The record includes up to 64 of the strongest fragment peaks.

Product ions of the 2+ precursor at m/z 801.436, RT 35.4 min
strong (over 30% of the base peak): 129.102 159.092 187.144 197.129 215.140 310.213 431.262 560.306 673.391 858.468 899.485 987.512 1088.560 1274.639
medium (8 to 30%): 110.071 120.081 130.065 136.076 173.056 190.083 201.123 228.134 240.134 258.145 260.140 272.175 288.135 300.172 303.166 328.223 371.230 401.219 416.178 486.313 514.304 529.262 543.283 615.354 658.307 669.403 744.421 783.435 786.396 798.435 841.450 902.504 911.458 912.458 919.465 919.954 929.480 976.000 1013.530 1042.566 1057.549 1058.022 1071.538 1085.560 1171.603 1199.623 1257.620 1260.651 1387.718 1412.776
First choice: LTLWTENAIEKING
Confidence: 99%
Modified residues: none; Source protein: Large ribosomal subunit protein uL4 (rpl4, P60846); Residues: 237-250; Protein's organism: Methanococcus maripaludis; Observed mass: 1600.857 Da; Peptide ends: one end was not made by the enzyme; Order not fixed by the main ion series: L1-T2, N13-G14
Matched peaks: [(310.213, "b3-H2O"), (1088.560, "y10"), (159.092, "Imm-W"), (215.140, "b2"), (560.306, "y5"), (1274.639, "y11"), (431.262, "y4"), (197.129, "b2-H2O"), (987.512, "y9"), (187.144, "a2"), (858.468, "y8"), (673.391, "y6"), (190.083, "y2"), (240.134, "EK-H2O internal"), (744.421, "y7"), (288.135, "WT internal"), (929.480, "b8"), (1071.538, "y10-NH3"), (300.172, "LW internal"), (514.304, "b4"), (912.458, "b8-NH3"), (272.175, "LW-CO internal"), (401.219, "TLW internal"), (1257.620, "y11-NH3"), (260.140, "WT-CO internal"), (1387.718, "y12"), (841.450, "y8-NH3"), (615.354, "b5"), (371.230, "IEK internal"), (173.056, "y2-NH3"), (258.145, "EK internal"), (543.283, "y5-NH3"), (1171.603, "b10"), (228.134, "IN internal"), (416.178, "TENA internal"), (1412.776, "b12"), (1042.566, "b9"), (911.458, "b8-H2O"), (303.166, "y3"), (328.223, "b3")]

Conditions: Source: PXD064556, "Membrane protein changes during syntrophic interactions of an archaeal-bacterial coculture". The study's record names Nitratidesulfovibrio vulgaris str. Hildenborough and Methanococcus maripaludis S2. Sample conditions: treatment: monoculture; material: whole cells; medium: CCMA medium, anaerobic, 37 °C; time: stationary phase. The enzyme used for digestion was trypsin. Instrument = Orbitrap Exploris 480; fragmentation = HCD.